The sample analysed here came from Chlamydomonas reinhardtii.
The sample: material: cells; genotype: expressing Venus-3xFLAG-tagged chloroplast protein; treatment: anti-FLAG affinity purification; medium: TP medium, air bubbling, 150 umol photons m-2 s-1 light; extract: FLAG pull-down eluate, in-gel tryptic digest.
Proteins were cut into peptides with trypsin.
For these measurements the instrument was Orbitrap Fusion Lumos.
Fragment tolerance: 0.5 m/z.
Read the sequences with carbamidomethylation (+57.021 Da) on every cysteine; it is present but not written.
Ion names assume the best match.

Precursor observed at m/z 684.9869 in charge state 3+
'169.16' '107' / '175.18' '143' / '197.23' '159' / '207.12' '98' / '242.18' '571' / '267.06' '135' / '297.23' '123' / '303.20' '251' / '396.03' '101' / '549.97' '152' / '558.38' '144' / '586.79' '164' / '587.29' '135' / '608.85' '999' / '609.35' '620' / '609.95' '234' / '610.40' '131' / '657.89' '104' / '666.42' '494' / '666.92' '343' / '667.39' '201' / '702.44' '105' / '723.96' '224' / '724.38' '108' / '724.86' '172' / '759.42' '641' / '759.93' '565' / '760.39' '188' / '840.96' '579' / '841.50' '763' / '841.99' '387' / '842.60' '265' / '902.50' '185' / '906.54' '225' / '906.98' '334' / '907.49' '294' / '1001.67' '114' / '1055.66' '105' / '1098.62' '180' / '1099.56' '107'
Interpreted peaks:
175.18: y1
303.20: y2
396.03: y6++
558.38: y9++
608.85: y10++
666.42: y11++
723.96: y12++
759.42: y13++
840.96: y14++
906.54: y15++
242.18: b3
902.50: y7-NH3
Leading candidate: AGLMYADDTPVEAMREQR 0.99
Chemical formula: C85H137N25O30S2
Calculated mass: 2051.9405 Da
Bond coverage: 10 of 17
From protein: glutamate--tRNA ligase (CHLRE_11g467547v5, A8JF35)
Location: 322-339
Residues the ladder does not order: A1-L3, P10-E12, A13-E16